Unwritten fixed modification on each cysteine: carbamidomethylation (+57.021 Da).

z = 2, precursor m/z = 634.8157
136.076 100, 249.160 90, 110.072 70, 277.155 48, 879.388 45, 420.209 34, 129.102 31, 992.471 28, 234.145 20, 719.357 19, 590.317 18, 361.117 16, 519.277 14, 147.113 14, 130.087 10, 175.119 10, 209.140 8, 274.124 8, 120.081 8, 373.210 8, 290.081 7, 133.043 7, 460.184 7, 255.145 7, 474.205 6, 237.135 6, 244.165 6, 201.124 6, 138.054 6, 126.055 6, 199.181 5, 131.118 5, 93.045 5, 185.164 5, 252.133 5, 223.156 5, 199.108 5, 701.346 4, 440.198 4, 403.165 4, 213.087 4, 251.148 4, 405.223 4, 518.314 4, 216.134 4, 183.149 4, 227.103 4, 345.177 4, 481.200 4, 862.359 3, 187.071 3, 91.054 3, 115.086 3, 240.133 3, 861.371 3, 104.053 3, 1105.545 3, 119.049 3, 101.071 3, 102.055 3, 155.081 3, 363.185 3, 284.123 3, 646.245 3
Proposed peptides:
#1 YLICEAVGESK | 99%
Modified residues: only the fixed ones
Calculated mass: 1267.6118 Da
Protein match: Probable enoyl-CoA hydratase, mitochondrial (M513_03598, A0A085MEA0)
Location: 23-33
Residues the ladder does not order: Y1-L2
Annotated peaks:
immonium E 102.055
y1-H2O 129.102
y1-NH3 130.087
immonium C(cam) 133.043
immonium Y 136.076
y1 147.113
int GE 187.071
y2-H2O 216.134
y2 234.145
a2 249.160
int IC 274.124
b2 277.155
int CE 290.081
y3-H2O 345.177
int CEA 361.117
y3 363.185
int ICE 403.165
y4 420.209
y8^2 440.198
int CEAV 460.184
int ICEA 474.205
y5 519.277
y6 590.317
y7-H2O 701.346
y7 719.357
y8-H2O 861.371
y8-NH3 862.359
y8 879.388
y9 992.471

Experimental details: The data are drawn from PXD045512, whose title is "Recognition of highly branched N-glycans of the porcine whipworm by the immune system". Species sampled: Trichuris suis. For digestion, trypsin was used. Mass spectrometer used: Q Exactive.